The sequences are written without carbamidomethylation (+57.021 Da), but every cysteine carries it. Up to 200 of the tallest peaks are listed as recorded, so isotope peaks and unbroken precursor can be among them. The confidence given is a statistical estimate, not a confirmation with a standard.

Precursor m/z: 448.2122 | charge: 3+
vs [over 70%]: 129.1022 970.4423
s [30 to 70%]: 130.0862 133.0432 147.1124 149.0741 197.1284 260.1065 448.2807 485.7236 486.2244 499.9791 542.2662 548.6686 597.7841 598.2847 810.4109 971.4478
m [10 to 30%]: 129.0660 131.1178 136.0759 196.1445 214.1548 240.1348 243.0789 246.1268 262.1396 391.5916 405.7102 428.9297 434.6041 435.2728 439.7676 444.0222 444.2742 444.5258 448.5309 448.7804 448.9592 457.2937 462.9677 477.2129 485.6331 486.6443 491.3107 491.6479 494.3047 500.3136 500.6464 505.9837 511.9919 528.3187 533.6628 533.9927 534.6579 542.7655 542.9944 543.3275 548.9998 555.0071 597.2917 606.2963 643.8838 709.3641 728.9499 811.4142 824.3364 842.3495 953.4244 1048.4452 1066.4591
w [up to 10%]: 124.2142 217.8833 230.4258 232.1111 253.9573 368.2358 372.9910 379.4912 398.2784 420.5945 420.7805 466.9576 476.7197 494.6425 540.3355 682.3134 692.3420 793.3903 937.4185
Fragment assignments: 147.1124 y1, 262.1396 y2, 709.3641 y5, 810.4109 y6, 405.7102 y6^2, 970.4423 y7, 485.7236 y7^2, 542.2662 y8^2, 606.2963 y9^2, 260.1065 b2, 129.1022 y1-H2O, 130.0862 y1-NH3, 692.3420 y5-NH3, 793.3903 y6-NH3, 476.7197 y7-H2O^2, 477.2129 y7-NH3^2, 597.2917 y9-H2O^2, 597.7841 y9-NH3^2, 243.0789 b2-NH3, 232.1111 a2, 133.0432 imm. C(cam), 136.0759 imm. Y, 486.2244 y7^2 13C, 542.7655 y8^2 13C, 598.2847 y9-NH3^2 13C, 811.4142 y6 13C, 971.4478 y7 13C
Peptide: MQICTQRYDK (prob. 0.99)
Mods: only the fixed ones; Backbone bonds with an ion: 7 of 9; Protein match: Proteasome subunit alpha type (LOC113499985, A0A7E5W881); Residues: 116-125; Protein's organism: Trichoplusia ni; Observed mass: 1341.615 Da; Residues whose order the peaks leave open: Q6-Y8

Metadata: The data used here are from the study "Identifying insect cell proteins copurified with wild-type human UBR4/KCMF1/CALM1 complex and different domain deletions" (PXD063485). Biological source: Trichoplusia ni. Recorded for this sample: strain: High Five cells; material: purified recombinant human UBR4/KCMF1/CALM1 complex with copurified insect proteins; extract: HisTrap affinity and size-exclusion purification. Protease: trypsin. Acquired on Orbitrap Exploris 480 with HCD.